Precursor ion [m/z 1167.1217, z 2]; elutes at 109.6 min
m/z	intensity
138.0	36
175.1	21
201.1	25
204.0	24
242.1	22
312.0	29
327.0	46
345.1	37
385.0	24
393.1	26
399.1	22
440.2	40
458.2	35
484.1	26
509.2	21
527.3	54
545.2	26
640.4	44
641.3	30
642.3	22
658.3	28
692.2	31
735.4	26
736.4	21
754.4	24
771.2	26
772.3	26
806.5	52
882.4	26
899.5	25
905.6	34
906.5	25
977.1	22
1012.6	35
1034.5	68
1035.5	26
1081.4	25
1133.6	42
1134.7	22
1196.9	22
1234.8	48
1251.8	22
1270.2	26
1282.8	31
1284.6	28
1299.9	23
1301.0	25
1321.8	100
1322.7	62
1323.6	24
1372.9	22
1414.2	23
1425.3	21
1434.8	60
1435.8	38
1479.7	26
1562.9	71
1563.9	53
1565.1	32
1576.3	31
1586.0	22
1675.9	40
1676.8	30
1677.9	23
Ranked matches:
1) ESQISLLQLSTVEVATQLSMR: 0.99
Modified residues: none
Chemical formula: C99H173N27O35S
Monoisotopic mass: 2332.2308 Da
Precursor error: -0.8 ppm
Share of listed intensity explained: 61%
Cleavages seen: 15 of 20
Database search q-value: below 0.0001
Protein match: Rap guanine nucleotide exchange factor 2 (Rapgef2, Q8CHG7)
Species: Mus musculus
Precursor neutral mass: 2332.229 Da
Order taken from the database: E1-Q3, T16-L18, S19-M20
Fragment assignments:
175.1  y1
345.1  b3
393.1  y3
440.2  b4-H2O
458.2  b4
527.3  b5-H2O
545.2  b5
640.4  b6-H2O
658.3  b6
735.4  y6
754.4  b7-NH3
806.5  y7
882.4  b8-NH3
899.5  b8
905.6  y8
906.5  y8 13C
1012.6  b9
1034.5  y9
1035.5  y9 13C
1133.6  y10
1134.7  y10 13C
1234.8  y11
1282.8  b12-NH3
1299.9  b12
1321.8  y12
1322.7  y12 13C
1434.8  y13
1435.8  y13 13C
1562.9  y14
1563.9  y14 13C
1675.9  y15
1676.8  y15 13C

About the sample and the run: Biological source: Mus musculus. Sample conditions: strain: Swiss; material: brain synaptic membrane fraction; time: postnatal day 15. Digested with trypsin. MS2 spectra: HCD, acquired on Orbitrap Fusion. Fragment tolerance: 0.5 m/z.